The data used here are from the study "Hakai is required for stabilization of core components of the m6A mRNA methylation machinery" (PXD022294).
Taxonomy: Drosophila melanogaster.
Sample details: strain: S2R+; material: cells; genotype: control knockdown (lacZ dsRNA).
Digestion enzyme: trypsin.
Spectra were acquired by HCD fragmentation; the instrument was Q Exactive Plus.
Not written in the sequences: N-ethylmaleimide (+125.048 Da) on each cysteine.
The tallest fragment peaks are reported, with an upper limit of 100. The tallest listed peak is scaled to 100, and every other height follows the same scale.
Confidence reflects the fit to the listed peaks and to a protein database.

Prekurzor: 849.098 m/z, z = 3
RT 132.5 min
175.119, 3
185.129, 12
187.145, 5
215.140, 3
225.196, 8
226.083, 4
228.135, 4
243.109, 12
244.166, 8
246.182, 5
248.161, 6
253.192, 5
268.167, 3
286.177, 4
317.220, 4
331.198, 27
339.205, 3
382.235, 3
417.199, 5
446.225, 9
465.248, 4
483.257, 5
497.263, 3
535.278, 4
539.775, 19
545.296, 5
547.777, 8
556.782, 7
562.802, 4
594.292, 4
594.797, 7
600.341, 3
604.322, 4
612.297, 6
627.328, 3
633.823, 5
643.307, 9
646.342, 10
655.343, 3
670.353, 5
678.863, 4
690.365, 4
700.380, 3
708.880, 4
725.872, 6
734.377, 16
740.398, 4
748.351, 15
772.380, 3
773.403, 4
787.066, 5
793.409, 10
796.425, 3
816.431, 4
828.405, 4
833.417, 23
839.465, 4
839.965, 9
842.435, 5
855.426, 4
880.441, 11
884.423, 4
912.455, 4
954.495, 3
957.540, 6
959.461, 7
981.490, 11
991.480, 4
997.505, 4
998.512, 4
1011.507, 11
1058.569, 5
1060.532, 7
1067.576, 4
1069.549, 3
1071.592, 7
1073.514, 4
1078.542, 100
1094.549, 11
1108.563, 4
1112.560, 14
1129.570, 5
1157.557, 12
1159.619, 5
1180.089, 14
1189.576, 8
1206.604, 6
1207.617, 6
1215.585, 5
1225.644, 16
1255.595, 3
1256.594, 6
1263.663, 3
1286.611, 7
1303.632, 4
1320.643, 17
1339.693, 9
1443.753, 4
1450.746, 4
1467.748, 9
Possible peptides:
1) ASGPGLEKN(+0.98)GVTINQPTSFTVDPSK | 98%
Calculated monoisotopic mass: 2544.2708 Da | Bonds covered: 16 of 24 | Protein match: Filamin-A (cher, Q9VEN1) | Residues: 648-672 | Species: Drosophila melanogaster | Neutral mass: 2544.272 Da | Residues whose order the peaks leave open: A1-L6, G10-V11, P23-K25
Identified fragments:
mz,ion
187.145,TI-CO internal
215.140,TI internal
228.135,IN internal
243.109,NQ internal
268.167,PGL internal
331.198,y3
446.225,y4
465.248,b6-H2O
483.257,b6
539.775,y10++
545.296,y5
547.777,b12-H2O++
556.782,b12++
594.292,b7-H2O
594.797,y11-H2O++
604.322,b13-H2O++
612.297,b7
646.342,y6
670.353,b14++
734.377,b15++
740.398,b8
793.409,y7
855.426,b9
880.441,y8
981.490,y9
1011.507,b11
1060.532,y10-H2O
1078.542,y10
1094.549,b12-H2O
1108.563,y21-NH3++
1112.560,b12
1189.576,y11-NH3
1206.604,y11
1207.617,y11 isotope
1225.644,b13
1320.643,y12
1339.693,b14
1467.748,b15